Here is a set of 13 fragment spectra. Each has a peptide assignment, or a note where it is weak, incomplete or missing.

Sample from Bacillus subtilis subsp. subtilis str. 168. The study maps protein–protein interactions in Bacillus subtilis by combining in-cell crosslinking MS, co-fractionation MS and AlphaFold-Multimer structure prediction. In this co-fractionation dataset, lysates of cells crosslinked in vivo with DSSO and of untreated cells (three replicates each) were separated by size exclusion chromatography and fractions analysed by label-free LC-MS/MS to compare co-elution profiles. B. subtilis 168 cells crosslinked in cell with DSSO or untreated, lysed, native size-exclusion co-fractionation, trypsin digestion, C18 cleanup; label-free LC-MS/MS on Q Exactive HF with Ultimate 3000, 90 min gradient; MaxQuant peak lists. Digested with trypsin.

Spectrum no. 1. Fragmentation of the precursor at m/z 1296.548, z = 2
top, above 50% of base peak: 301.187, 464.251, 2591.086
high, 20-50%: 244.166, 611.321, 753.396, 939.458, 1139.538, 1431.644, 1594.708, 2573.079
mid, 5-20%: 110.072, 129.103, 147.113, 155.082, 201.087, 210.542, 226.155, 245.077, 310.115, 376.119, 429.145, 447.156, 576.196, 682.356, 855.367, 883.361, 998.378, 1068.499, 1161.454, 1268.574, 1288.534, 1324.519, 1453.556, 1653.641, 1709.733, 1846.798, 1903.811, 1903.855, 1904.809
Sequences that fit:
  EAMDEIGHDYYEAEGEAAFYGPK (very high, 99%)
Matched peaks: y1 at 147.113 | y2 at 244.166 | y3 at 301.187 | y4 at 464.251 | y5 at 611.321 | y6 at 682.356 | y7 at 753.396 | y9 at 939.458 | y10 at 1068.499 | y11 at 1139.538 | y12 at 1268.574 | y13 at 1431.644 | y14 at 1594.708 | y15 at 1709.733 | y15^2 at 855.367 | y16 at 1846.798 | y17 at 1903.811 | b2 at 201.087 | b4 at 447.156 | b5 at 576.196 | b8 at 883.361 | b10 at 1161.454 | b11 at 1324.519 | b12 at 1453.556 | b14 at 1653.641 | y1-18 at 129.103 | y2-18 at 226.155 | b4-18 at 429.145 | internal GP at 155.082 | internal DE at 245.077 | internal GHD at 310.115 | internal MDE at 376.119 | immonium H at 110.072 | y17 M+1 at 1904.809

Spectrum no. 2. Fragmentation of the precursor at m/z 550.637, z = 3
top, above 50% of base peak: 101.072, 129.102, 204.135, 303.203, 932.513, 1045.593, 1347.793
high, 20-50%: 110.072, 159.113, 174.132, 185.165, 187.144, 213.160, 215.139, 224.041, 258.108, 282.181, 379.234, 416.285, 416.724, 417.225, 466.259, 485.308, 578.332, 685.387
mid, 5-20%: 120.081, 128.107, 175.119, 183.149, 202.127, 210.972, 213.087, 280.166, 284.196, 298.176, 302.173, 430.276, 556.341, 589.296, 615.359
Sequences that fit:
  HLVLDVQTENAAIAR (high, 90%)
Matched peaks: y1 at 175.119 | y4 at 430.276 | y6 at 615.359 | b5 at 578.332 | immonium Q at 101.072 | immonium H at 110.072

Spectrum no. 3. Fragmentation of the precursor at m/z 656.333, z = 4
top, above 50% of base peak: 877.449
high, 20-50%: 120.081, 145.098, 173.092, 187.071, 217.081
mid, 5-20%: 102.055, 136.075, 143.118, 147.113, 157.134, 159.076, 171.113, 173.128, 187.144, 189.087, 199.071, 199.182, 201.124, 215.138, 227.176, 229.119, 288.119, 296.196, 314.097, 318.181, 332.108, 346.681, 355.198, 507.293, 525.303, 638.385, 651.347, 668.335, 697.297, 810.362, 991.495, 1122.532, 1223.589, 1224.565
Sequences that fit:
  TAISLLGLLDSEADTMNPEANYRK (high, 90%)
Matched peaks: y1 at 147.113 | y5 at 651.347 | y7 at 877.449 | y8 at 991.495 | y9 at 1122.532 | y10 at 1223.589 | b2 at 173.092 | b4-18 at 355.198 | b7-18 at 638.385 | a2 at 145.098 | internal LG-28 at 143.118 | internal AD-28 at 159.076 | internal LG at 171.113 | internal IS-28 at 173.128 | internal AD at 187.071 | internal SE-28 at 189.087 | internal SE-18 at 199.071 | internal LL-28 at 199.182 | internal IS at 201.124 | internal SE at 217.081 | internal LL at 227.176 | internal LD at 229.119 | internal SEA at 288.119 | internal DSE-18 at 314.097 | internal DSE at 332.108 | immonium E at 102.055 | immonium Y at 136.075

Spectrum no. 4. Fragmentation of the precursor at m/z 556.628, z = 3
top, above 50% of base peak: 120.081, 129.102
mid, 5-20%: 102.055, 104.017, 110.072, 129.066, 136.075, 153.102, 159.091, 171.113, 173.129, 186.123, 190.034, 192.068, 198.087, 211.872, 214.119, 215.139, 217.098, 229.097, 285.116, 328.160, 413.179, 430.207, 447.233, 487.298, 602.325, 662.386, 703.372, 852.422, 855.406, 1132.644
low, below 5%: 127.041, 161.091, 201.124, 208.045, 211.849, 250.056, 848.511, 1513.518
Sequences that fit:
  TVHTELGNITDVVNR (high, 90%)
Matched peaks: y4 at 487.298 | y5 at 602.325 | y6 at 703.372 | b2 at 201.124 | b8 at 852.422 | a2 at 173.129 | immonium E at 102.055 | immonium H at 110.072

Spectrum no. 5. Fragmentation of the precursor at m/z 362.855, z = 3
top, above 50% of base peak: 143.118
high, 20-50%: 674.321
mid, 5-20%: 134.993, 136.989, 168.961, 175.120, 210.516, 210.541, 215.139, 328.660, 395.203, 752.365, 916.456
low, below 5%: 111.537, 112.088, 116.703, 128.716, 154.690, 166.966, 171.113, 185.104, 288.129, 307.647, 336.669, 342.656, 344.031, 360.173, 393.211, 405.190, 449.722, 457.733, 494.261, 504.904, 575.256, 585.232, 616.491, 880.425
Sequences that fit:
  LGINEEQQR (low, 55%)
Matched peaks: y1 at 175.120 | y7 at 916.456 | b2 at 171.113 | y7-18^2 at 449.722 | a2 at 143.118 | immonium R-17 at 112.088

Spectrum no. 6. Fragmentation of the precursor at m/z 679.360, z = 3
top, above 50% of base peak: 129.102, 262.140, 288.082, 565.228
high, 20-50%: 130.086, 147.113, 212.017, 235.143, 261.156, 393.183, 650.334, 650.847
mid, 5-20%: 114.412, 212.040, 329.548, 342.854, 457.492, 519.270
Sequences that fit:
  KKITTNEQFNELIQSDK (low, 60%)
Matched peaks: y1 at 147.113 | y2 at 262.140 | b2^2 at 129.102 | y1-17 at 130.086

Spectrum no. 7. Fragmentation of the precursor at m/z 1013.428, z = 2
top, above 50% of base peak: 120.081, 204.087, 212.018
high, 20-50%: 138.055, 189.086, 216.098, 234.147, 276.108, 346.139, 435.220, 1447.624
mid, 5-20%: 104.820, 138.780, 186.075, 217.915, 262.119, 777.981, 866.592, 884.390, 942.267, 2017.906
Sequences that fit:
  DTFNTSSTSNSTSSSSSNSK (low, 60%)
Matched peaks: y2 at 234.147 | y4 at 435.220 | y9 at 884.390 | y15 at 1447.624 | b3-18 at 346.139 | a2 at 189.086 | internal NT at 216.098 | internal FN at 262.119 | immonium F at 120.081

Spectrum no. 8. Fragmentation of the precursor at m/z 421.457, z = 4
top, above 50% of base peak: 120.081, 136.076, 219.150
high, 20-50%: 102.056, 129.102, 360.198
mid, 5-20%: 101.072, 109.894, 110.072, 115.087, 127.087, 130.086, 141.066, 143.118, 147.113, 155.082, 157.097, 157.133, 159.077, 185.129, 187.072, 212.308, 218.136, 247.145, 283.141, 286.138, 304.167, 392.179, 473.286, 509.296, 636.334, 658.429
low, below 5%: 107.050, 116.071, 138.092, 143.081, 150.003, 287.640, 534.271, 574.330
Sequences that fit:
  GRHDGLM(+15.99)YYTIGQR (high, 90%)
Matched peaks: y3 at 360.198 | y4 at 473.286 | y5 at 574.330 | b6 at 636.334 | b7^2 at 392.179 | internal DGL at 286.138 | immonium Q at 101.072 | immonium H at 110.072 | immonium Y at 136.076

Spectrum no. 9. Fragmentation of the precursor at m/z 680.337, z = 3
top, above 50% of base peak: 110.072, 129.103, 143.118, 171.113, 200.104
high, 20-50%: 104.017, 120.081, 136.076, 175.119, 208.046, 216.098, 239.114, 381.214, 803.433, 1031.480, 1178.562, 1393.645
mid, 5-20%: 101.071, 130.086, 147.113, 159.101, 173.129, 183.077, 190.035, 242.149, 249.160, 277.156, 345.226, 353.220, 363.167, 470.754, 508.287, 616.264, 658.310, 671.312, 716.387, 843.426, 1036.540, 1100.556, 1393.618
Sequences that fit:
  AVAQYLSQFGEEHAYAVR (very high, 99%)
Matched peaks: y1 at 175.119 | y3 at 345.226 | y4 at 508.287 | y6 at 716.387 | y9 at 1031.480 | y10 at 1178.562 | y12 at 1393.645 | b2 at 171.113 | b3 at 242.149 | b8-18 at 843.426 | a2 at 143.118 | internal AQ at 200.104 | internal SQ at 216.098 | internal YL-28 at 249.160 | internal YL at 277.156 | internal AQY at 363.167 | immonium Q at 101.071 | immonium H at 110.072 | immonium F at 120.081 | immonium Y at 136.076

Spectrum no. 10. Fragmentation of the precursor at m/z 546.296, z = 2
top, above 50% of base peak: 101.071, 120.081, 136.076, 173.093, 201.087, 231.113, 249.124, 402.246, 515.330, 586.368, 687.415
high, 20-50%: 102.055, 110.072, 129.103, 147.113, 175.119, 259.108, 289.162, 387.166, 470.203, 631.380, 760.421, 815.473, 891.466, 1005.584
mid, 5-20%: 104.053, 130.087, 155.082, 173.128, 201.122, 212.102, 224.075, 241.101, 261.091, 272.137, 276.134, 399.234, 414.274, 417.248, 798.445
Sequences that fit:
  EFQTALLNR (very high, 99%)
Matched peaks: y1 at 175.119 | y2 at 289.162 | y3 at 402.246 | y4 at 515.330 | y5 at 586.368 | y6 at 687.415 | y7 at 815.473 | y2-17 at 272.137 | y7-17 at 798.445 | y7-18^2 at 399.234 | b2-18 at 259.108 | b3-18 at 387.166 | a1 at 102.055 | a2 at 249.124 | internal TA-18 at 155.082 | internal TA at 173.093 | internal FQ at 276.134 | immonium Q at 101.071 | immonium F at 120.081

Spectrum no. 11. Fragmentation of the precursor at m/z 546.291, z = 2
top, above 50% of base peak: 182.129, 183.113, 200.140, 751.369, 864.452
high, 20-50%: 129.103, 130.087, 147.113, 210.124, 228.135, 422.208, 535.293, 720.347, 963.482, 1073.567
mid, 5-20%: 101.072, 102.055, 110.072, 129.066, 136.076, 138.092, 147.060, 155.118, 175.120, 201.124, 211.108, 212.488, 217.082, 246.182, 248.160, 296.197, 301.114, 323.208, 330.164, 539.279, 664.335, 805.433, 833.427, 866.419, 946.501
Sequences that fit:
  QVISELC[+71.0371]TK (high, 90%)
Matched peaks: y1 at 147.113 | y2 at 248.160 | y3 at 422.208 | y4 at 535.293 | y5 at 664.335 | y6 at 751.369 | y7 at 864.452 | b2 at 228.135 | y1-18 at 129.103 | y1-17 at 130.087 | y8-17 at 946.501 | b2-18 at 210.124 | b2-17 at 211.108 | b3-18 at 323.208 | b5-18 at 539.279 | a1 at 101.072 | a2 at 200.140 | internal IS-18 at 183.113 | internal IS at 201.124 | internal SE at 217.082 | immonium E at 102.055

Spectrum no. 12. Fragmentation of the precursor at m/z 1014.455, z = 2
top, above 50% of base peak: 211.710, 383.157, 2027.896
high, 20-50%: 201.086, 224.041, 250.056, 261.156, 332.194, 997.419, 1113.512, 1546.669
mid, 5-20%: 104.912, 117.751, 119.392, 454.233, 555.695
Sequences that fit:
  [-17.0265]-QAAEVC[+71.0371]GGGGGGRPDMAQAGGK (low, 60%)
Matched peaks: y3 at 261.156 | y4 at 332.194 | y17 at 1546.669 | b4 at 383.157 | p at 2027.896

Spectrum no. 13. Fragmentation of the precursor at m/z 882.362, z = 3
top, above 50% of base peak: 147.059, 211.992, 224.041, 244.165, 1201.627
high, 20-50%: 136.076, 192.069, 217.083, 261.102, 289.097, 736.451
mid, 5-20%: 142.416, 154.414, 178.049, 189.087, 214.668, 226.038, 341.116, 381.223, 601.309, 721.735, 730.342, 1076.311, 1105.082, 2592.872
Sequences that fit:
  NC[+71.0371]SYC[+71.0371]SEDENC[+71.0371]NNLLEGYHPK (high, 90%)
Matched peaks: y2 at 244.165 | y3 at 381.223 | y5 at 601.309 | y6 at 730.342 | b2 at 289.097 | a2 at 261.102 | immonium Y at 136.076